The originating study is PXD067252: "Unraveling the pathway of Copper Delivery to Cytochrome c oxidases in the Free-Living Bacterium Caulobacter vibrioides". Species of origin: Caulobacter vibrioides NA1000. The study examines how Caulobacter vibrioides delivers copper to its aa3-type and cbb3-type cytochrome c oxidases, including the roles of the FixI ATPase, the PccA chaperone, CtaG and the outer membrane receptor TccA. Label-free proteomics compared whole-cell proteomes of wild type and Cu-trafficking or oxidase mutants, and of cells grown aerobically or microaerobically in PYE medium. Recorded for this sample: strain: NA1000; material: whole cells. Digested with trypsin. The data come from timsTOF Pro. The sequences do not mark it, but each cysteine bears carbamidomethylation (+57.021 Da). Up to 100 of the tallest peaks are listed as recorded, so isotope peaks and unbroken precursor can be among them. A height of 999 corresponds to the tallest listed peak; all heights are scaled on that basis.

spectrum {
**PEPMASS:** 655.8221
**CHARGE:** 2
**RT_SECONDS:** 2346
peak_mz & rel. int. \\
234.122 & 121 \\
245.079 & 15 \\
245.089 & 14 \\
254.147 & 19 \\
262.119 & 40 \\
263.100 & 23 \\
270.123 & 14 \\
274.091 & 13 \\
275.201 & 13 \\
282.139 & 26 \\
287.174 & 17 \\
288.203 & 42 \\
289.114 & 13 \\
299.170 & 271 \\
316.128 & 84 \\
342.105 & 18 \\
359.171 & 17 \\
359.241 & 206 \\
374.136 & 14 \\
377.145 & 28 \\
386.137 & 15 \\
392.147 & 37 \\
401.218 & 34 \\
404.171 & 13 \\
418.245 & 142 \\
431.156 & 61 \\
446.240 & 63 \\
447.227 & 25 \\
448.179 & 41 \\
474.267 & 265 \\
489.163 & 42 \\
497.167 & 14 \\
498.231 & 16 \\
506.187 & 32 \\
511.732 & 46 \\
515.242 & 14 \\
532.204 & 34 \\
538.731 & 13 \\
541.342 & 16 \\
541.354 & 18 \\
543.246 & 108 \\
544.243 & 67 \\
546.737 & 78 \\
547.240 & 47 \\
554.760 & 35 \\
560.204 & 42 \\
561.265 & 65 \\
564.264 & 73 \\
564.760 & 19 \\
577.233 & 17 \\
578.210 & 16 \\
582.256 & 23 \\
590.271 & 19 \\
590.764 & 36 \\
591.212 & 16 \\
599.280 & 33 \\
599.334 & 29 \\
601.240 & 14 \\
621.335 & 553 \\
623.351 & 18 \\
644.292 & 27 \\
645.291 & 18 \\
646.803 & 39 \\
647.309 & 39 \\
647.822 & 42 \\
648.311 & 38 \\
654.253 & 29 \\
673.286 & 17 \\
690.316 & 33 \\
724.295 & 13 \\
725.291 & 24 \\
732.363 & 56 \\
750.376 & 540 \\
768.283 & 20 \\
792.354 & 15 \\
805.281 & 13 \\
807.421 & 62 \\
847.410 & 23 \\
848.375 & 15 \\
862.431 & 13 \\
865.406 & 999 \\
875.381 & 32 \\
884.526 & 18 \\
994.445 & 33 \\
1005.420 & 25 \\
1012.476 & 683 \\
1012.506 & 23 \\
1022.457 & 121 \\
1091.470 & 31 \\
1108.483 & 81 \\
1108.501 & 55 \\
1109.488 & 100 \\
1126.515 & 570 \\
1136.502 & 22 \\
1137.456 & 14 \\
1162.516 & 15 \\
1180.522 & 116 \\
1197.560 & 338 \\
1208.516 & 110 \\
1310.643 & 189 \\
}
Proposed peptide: IANFDEFDALR
How sure: almost certain, 99%
Mods: none; Formula: C59H87N15O19; Monoisotopic mass: 1309.6303 Da; Precursor error: -0.5 ppm; Intensity explained: 74%; Backbone bonds with an ion: 9 of 10; Taxon: Caulobacter vibrioides; Neutral mass: 1309.630 Da
Interpreted peaks: internal NF-CO at 234.122, internal NF at 262.119, internal FD at 263.100, y2+ at 288.203, b3+ at 299.170, y3+ at 359.241, internal FDE-H2O at 374.136, internal NFD at 377.145, internal FDE at 392.147, a4+ at 418.245, b4+ at 446.240, internal FDAL at 447.227, y4+ at 474.267, y8-NH3++ at 498.231, internal NFDE at 506.187, y9-H2O++ at 554.760, b5+ at 561.265, y10-H2O++ at 590.271, y10-NH3++ at 590.764, y10++ at 599.280, y5+ at 621.335, p-NH3++ at 647.309, b6-NH3+ at 673.286, b6+ at 690.316, y6-H2O+ at 732.363, y6+ at 750.376, y7-NH3+ at 848.375, y7+ at 865.406, b9-H2O+ at 1005.420, y8+ at 1012.476, y9-H2O+ at 1108.501, y9-NH3+ at 1109.488, y9+ at 1126.515, y10-NH3+ at 1180.522, y10+ at 1197.560, p+ at 1310.643